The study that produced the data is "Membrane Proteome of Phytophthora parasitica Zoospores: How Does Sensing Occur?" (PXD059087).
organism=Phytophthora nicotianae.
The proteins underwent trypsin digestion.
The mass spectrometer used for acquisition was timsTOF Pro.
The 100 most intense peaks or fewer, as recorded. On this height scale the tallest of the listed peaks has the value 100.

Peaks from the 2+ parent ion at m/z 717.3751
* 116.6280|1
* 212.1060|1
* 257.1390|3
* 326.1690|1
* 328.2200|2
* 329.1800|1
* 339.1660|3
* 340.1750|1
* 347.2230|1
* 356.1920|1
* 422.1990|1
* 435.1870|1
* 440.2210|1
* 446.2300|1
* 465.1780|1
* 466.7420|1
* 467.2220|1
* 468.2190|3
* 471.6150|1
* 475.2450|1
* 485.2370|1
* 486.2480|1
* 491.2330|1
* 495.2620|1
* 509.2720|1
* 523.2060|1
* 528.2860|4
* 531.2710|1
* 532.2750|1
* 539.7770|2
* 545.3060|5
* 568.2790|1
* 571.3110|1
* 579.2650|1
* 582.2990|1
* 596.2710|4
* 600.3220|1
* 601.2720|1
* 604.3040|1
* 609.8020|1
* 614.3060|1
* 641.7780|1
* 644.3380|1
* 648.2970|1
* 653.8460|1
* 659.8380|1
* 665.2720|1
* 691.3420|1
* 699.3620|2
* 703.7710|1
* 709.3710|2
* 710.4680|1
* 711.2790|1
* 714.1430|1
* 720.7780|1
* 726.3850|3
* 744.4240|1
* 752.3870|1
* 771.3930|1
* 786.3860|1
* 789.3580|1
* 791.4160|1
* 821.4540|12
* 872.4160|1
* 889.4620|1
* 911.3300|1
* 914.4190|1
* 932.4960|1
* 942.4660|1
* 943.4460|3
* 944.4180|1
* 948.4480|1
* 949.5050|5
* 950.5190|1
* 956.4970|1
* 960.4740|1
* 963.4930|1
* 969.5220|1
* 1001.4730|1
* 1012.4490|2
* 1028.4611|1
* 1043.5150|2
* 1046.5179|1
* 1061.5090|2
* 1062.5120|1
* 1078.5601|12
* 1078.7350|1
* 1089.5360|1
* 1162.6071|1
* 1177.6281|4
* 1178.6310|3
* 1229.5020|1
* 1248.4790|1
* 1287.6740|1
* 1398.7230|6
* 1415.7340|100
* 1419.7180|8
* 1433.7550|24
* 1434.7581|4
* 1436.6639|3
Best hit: QQVEQIYAQQAK
Confidence in the match: 0.99
PTMs: none; Formula: C62H100N18O21; Explained intensity: 29%; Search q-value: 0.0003
Peak identities:
  545.3060 y(5)
  821.4540 y(7)
  949.5050 y(8)
  1078.5601 y(9)
  539.7770 y(9)(2+)
  1177.6281 y(10)
  356.1920 b(3)
  485.2370 b(4)
  726.3850 b(6)
  889.4620 b(7)
  960.4740 b(8)
  329.1800 y(3)-NH3
  528.2860 y(5)-NH3
  691.3420 y(6)-NH3
  932.4960 y(8)-NH3
  466.7420 y(8)-NH3(2+)
  1061.5090 y(9)-NH3
  531.2710 y(9)-NH3(2+)
  1287.6740 y(11)-H2O
  644.3380 y(11)-H2O(2+)
  339.1660 b(3)-NH3
  467.2220 b(4)-H2O
  468.2190 b(4)-NH3
  596.2710 b(5)-NH3
  872.4160 b(7)-NH3
  942.4660 b(8)-H2O
  943.4460 b(8)-NH3
  1062.5120 y(9)-NH3 M+1
  1178.6310 y(10) M+1